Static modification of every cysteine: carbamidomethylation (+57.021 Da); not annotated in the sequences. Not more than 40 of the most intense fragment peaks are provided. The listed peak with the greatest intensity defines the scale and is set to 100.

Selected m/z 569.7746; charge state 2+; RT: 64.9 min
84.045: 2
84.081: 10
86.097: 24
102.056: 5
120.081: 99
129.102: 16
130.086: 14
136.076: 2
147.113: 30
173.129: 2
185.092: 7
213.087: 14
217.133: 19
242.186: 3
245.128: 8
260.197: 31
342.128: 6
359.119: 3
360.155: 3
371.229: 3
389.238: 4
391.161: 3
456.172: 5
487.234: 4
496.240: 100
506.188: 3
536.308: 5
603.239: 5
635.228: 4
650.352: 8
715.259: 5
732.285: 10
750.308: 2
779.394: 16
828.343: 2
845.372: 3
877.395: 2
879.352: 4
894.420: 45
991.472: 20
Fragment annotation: 84.045 is immonium E-18, 84.081 is immonium K-17, 86.097 is immonium L/I, 102.056 is immonium E, 120.081 is immonium F, 129.102 is y1-18, 130.086 is y1-17, 147.113 is y1, 185.092 is internal-PD-28, 213.087 is internal-PD, 217.133 is a2, 242.186 is y2-18, 245.128 is b2, 260.197 is y2, 342.128 is internal-PDE, 359.119 is internal-DEN, 360.155 is b3, 371.229 is y3-18, 389.238 is y3, 391.161 is internal-ENF, 456.172 is internal-PDEN, 487.234 is y8-18^2+, 496.240 is y8^2+, 506.188 is internal-DENF, 536.308 is y4, 603.239 is b5, 650.352 is y5, 732.285 is internal-PDENFE, 750.308 is b6, 779.394 is y6, 877.395 is y7-17, 879.352 is b7, 894.420 is y7, 991.472 is y8
Proposed peptide: FPDENFEIK [almost certain, 99%]
Modified residues: none | Molecular formula: C53H75N11O17 | Calculated monoisotopic mass: 1137.5342 Da | Error: +0.4 ppm | Intensity explained: 97% | Bond coverage: 8 of 8 | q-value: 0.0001 | From protein: Peptidyl-prolyl cis-trans isomerase (GL50803_0017163, A8BC67) | Position in protein: 86-94 | Taxon: Giardia intestinalis | Precursor neutral mass: 1137.535 Da

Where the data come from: The sample analysed here came from Giardia lamblia ATCC 50803. Conditions of this sample: material: trophozoite cells; medium: TYI-S-33; strain: WB-C6; genotype: parental, metronidazole sensitive. The protease used was trypsin. Fragmentation was carried out by HCD, with Q Exactive Plus as the instrument.